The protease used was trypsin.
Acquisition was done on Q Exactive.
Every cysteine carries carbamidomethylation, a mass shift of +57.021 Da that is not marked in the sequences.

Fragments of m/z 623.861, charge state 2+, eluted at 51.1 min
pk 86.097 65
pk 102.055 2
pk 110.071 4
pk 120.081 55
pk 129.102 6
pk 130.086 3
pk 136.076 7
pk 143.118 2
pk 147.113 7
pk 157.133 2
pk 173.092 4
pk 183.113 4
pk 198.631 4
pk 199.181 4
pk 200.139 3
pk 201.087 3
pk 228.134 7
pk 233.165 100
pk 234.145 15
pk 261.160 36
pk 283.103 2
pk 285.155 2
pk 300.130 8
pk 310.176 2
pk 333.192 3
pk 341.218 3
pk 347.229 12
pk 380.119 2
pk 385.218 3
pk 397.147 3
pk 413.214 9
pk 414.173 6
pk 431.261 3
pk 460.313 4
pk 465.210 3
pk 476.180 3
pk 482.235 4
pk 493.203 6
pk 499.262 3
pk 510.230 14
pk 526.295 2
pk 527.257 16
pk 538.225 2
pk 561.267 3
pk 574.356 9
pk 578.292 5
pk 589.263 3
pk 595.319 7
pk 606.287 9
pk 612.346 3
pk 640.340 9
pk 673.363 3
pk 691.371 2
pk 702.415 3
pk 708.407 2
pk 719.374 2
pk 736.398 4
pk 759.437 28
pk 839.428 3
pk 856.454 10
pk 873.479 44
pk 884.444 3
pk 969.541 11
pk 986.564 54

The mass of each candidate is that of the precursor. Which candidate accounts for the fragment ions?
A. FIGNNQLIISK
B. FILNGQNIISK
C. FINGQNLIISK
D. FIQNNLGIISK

Pick B, FILNGQNIISK.

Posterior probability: 0.99
Matched peaks: 147.113 (y(1)), 234.145 (y(2)), 347.229 (y(3)), 460.313 (y(4)), 574.356 (y(5)), 702.415 (y(6)), 759.437 (y(7)), 873.479 (y(8)), 986.564 (y(9)), 261.160 (b(2)), 673.363 (b(6)), 129.102 (y(1)-18), 130.086 (y(1)-17), 856.454 (y(8)-17), 969.541 (y(9)-17), 233.165 (a(2)), 200.139 (internal LN-28), 228.134 (internal LN), 285.155 (internal LNG), 300.130 (internal NGQ), 341.218 (internal ILN), 413.214 (internal LNGQ), 414.173 (internal NGQN), 86.097 (immonium L/I), 120.081 (immonium F)